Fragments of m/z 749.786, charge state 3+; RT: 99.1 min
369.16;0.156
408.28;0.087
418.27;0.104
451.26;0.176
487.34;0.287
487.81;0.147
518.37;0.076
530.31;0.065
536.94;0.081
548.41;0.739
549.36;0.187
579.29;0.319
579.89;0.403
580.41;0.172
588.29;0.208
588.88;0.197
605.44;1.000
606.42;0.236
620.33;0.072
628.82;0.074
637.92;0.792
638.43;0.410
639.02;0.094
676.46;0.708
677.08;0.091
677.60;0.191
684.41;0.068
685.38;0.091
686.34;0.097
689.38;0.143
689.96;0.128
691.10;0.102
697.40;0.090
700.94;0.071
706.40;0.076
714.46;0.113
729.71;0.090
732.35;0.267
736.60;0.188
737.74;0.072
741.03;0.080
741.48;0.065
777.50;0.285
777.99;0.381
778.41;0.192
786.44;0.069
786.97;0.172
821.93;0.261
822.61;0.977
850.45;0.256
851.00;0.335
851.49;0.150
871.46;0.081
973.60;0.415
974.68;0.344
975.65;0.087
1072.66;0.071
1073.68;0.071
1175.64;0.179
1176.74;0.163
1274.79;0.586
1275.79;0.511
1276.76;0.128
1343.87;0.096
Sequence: [+304.2071]-LELDLSTVVPSIAGPK[+304.2071]
Confidence: 0.99
Elemental formula: C90[13C]14H177N19[15N]4O30; Backbone bonds with an ion: 8 of 15
Peak assignments: 418.27 -> b_1, 451.26 -> y_1, 487.34 -> y_7++, 536.94 -> y_8++, 548.41 -> y_2, 549.36 -> y_2 M+1, 579.29 -> b_8-H2O++, 588.29 -> b_8++, 605.44 -> y_3, 606.42 -> y_3 M+1, 637.92 -> b_9++, 676.46 -> y_4, 686.34 -> b_10++, 777.50 -> b_12-H2O++, 821.93 -> b_13++, 850.45 -> b_14++, 973.60 -> y_7, 1072.66 -> y_8, 1175.64 -> b_8, 1176.74 -> b_8 M+1, 1274.79 -> b_9, 1275.79 -> b_9 M+1

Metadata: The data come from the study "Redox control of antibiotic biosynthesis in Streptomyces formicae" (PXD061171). Sample from Streptomyces formicae. Sample details: material: whole-cell biomass; medium: SFM agar; time: 5 days growth. The sample was digested using trypsin. Instrument and fragmentation method: Orbitrap Eclipse, CID. Fragment tolerance: 0.5 m/z.